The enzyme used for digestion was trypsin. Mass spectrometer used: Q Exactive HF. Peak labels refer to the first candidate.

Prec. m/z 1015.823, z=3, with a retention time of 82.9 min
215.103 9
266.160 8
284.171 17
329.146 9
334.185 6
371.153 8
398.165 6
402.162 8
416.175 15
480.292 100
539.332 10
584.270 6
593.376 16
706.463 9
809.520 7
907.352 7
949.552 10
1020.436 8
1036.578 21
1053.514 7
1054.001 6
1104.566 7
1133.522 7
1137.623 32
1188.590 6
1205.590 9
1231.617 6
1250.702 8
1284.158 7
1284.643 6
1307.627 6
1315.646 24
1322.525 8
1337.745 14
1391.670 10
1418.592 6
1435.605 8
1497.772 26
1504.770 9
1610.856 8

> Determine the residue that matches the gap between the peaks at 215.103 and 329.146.
The gap is 114.043, which matches asparagine (N), residue mass 114.043.

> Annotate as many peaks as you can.
215.103  b2
266.160  y2-H2O
284.171  y2
329.146  b3
334.185  int(PVH)
398.165  b4-H2O
416.175  b4
480.292  y4
584.270  b6
593.376  y5
706.463  y6
949.552  y8
1036.578  y9
1137.623  y10
1231.617  y22²⁺
1250.702  y11
1315.646  y24²⁺
1322.525  b13
1337.745  y12
1418.592  b14-NH3
1435.605  b14
1497.772  y13
1610.856  y14

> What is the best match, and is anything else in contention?
VDNSPASNM(ox)GGFELIC(cam)SLTSNEIIPVHK, 0.99

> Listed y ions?
y2, y4, y5, y6, y8, y9, y10, y11, y12, y13, y14, y22 and y24.

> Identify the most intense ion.
m/z 480.292 is assigned as y4, that is, the last 4 residues (PVHK), charge 1+.

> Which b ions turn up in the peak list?
b2, b3, b4, b6, b13 and b14.

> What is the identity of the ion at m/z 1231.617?
m/z 1231.617 is assigned as y22²⁺, that is, the last 22 residues (SNMGGFELICSLTSNEIIPVHK), charge 2+.